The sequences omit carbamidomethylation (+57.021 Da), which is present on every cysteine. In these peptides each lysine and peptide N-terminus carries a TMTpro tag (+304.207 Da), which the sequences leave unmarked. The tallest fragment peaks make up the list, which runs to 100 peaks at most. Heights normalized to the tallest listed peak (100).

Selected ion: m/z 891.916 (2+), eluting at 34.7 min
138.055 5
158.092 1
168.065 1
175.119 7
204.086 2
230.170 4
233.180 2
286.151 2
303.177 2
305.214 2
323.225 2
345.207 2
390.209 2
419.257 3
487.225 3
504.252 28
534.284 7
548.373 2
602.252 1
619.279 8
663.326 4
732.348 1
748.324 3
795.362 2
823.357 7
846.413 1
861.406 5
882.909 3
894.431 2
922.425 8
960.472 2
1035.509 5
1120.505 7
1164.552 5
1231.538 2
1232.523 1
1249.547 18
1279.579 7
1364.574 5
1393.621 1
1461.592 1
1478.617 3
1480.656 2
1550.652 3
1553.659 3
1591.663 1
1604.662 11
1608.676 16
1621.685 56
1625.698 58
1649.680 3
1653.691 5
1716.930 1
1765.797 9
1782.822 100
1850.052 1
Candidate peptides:
1. NDECVLEDNSQR	near certain, 99%
PTMs: only the fixed ones
Molecular formula: C64[13C]7H116N20[15N]2O29S
Theoretical neutral mass: 1781.8175 Da
Share of listed intensity explained: 57%
Cleavages seen: 11 of 11
From protein: Microtubule-actin cross-linking factor 1 (Macf1, D3ZHV2)
Location: 889-900
Organism: Rattus norvegicus
Order not shown by the fragments: none
What each peak is: 175.119 -> y_1 | 303.177 -> y_2 | 390.209 -> y_3 | 504.252 -> y_4 | 619.279 -> y_5 | 748.324 -> y_6 | 861.406 -> y_7 | 960.472 -> y_8 | 1120.505 -> y_9 | 1249.547 -> y_10 | 1364.574 -> y_11 | 419.257 -> b_1 | 534.284 -> b_2 | 663.326 -> b_3 | 823.357 -> b_4 | 922.425 -> b_5 | 1035.509 -> b_6 | 1164.552 -> b_7 | 1279.579 -> b_8 | 1393.621 -> b_9 | 1480.656 -> b_10 | 158.092 -> y_1-NH3 | 286.151 -> y_2-NH3 | 487.225 -> y_4-NH3 | 602.252 -> y_5-NH3 | 1231.538 -> y_10-H2O | 1232.523 -> y_10-NH3 | 795.362 -> a_4 | 894.431 -> a_5 | 882.909 -> prec-H2O++ | 1782.822 -> prec | 305.214 -> intact tag

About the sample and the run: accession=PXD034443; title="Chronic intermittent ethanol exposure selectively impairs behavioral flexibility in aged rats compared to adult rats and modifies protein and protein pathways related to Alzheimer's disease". The sample originates from Rattus norvegicus. Conditions of this sample: material: hippocampus; time: aged (70 weeks old at start); tmt mix: ethanol gavage and water gavage rats; fraction: 23. Proteins were subjected to digestion with trypsin. The spectra were recorded on Q Exactive HF.